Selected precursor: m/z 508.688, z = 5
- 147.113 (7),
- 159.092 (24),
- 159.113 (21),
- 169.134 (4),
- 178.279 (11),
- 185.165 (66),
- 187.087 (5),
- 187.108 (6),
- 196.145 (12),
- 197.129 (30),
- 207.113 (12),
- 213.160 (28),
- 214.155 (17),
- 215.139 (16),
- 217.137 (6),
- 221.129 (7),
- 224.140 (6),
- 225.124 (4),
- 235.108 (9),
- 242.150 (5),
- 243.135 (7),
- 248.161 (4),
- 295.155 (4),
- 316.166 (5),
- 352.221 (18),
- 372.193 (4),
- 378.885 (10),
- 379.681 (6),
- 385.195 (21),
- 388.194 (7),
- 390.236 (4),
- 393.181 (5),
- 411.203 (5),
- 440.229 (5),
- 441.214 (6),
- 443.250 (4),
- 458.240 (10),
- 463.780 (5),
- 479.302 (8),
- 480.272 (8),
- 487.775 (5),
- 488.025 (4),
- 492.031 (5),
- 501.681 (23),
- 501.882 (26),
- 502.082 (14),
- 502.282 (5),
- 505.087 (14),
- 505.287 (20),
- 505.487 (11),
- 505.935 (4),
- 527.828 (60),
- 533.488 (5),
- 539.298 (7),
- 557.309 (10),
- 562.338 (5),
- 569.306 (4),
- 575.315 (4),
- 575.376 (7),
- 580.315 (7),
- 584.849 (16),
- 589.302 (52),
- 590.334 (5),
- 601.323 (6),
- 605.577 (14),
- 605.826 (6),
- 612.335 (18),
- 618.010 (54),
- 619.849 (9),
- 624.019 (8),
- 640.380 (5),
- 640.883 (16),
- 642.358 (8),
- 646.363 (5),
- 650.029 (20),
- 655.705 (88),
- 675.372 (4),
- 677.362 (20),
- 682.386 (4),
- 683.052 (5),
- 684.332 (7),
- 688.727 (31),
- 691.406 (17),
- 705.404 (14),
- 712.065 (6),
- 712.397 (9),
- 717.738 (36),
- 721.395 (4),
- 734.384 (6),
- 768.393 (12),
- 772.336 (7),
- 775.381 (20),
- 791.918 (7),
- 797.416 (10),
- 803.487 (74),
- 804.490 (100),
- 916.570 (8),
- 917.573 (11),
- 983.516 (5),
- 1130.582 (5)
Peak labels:
147.11  y1
248.16  y2
352.22  y9+++
584.85  y10++
390.24  y10+++
642.36  y11++
580.32  y15+++
618.01  y16+++
655.71  y17+++
688.73  y18+++
717.74  y19+++
242.15  b2
575.32  b5
479.30  b8++
527.83  b9++
791.92  b14++
224.14  b2-H2O
225.12  b2-NH3
372.19  b3-NH3
458.24  b4-H2O
557.31  b5-H2O
562.34  b10-H2O++
619.85  b11-H2O++
677.36  b12-H2O++
734.38  b13-H2O++
214.16  a2
505.09  prec-H2O^5
505.29  prec-NH3^5
505.49  prec-NH3^5 isotope
Interpretation: QIFSVILRPSDDNPVRANLRTK [high]
Modified residues: none
Chemical formula: C111H187N35O33
Matched intensity: 34%
Bonds covered: 14 of 21

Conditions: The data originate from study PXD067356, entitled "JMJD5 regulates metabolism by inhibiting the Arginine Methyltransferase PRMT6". The study covers Homo sapiens and Mus musculus. Conditions of this sample: genotype: JMJD5 catalytically dead mutant. Proteins were subjected to digestion with trypsin. Measured on Orbitrap Fusion Lumos (HCD).